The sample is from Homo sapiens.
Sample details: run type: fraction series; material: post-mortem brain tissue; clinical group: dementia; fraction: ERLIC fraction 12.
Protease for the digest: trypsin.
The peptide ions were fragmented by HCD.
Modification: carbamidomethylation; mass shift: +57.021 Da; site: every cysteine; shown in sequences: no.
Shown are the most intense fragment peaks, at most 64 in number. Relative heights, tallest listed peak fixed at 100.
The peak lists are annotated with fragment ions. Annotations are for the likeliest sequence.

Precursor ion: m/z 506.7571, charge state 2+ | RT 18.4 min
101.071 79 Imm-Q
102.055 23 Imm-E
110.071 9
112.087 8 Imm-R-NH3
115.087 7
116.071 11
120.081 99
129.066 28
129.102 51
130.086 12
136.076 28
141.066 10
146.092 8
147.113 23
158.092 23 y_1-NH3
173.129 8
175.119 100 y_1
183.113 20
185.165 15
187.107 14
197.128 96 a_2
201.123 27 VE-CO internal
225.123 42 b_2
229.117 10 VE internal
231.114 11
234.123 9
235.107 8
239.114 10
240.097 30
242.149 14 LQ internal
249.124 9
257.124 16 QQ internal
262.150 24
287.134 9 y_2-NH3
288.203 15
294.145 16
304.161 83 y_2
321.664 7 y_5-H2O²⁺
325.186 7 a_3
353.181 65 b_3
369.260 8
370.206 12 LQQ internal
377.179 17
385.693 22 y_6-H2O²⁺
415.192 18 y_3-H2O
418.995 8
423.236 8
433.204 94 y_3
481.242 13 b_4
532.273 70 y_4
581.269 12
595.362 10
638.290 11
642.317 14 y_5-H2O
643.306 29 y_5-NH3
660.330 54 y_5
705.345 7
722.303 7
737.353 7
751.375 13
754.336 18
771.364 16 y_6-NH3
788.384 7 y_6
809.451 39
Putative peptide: [Gln->pyro-Glu]-QLQQVEER (prob. 99%)
Mods: cyclisation to pyroglutamate on the N-terminus | Elemental formula: C42H69N13O16 | Calculated monoisotopic mass: 1011.4985 Da | Precursor error: +1.1 ppm | Bonds covered: 6 of 7 | Protein: [F-actin]-monooxygenase MICAL3 (MICAL3, Q7RTP6) | Location: 1857-1864 | Protein's organism: Homo sapiens | Observed mass: 1011.500 Da | Order taken from the database: Q1-L2